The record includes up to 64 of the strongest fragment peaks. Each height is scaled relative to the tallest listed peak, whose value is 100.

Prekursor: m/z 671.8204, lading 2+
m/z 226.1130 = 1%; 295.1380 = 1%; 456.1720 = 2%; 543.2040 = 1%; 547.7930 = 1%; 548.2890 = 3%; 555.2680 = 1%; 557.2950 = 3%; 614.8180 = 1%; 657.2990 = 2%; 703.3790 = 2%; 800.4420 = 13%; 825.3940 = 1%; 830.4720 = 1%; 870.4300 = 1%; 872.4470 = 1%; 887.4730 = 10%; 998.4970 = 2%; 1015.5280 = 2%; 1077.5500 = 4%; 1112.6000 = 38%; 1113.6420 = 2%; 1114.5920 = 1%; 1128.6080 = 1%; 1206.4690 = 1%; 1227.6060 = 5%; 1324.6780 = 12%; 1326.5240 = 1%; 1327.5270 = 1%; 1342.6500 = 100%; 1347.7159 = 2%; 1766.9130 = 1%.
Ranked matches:
  DDPQSPWDRVK - 99%
PTMs: none | Precursor mass error: -3.8 ppm | Share of listed intensity explained: 36% | Backbone bonds with an ion: 6 of 10 | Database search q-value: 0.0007 | Measured neutral mass: 1341.626 Da | Specificity: one end was not made by the enzyme | Order taken from the database: W7-K11
Fragment annotation: [(1112.60, "y(9)"), (800.44, "y(6)"), (887.47, "y(7)"), (1227.61, "y(10)"), (548.29, "y(9)-NH3(2+)"), (998.50, "y(8)-NH3"), (1015.53, "y(8)"), (703.38, "y(5)"), (456.17, "b(4)"), (547.79, "y(9)-H2O(2+)"), (543.20, "b(5)"), (555.27, "internal-PWDR")]

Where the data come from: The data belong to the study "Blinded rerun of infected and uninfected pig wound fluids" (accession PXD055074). Taxon: Sus scrofa domesticus. Wound fluid from dressings; 500 µg protein in 6 M urea/RapiGest, 30 kDa filtrate kept as peptidome, C18 spin column cleanup; Evosep One, 15 cm C18, 30 samples/day, timsTOF HT DDA-PASEF. Sample conditions: material: wound fluid from dressing; time: 24 hours post infection (day 1); extract: endogenous peptides (30 kDa filtrate). Proteins were subjected to digestion with trypsin. MS used: timsTOF HT.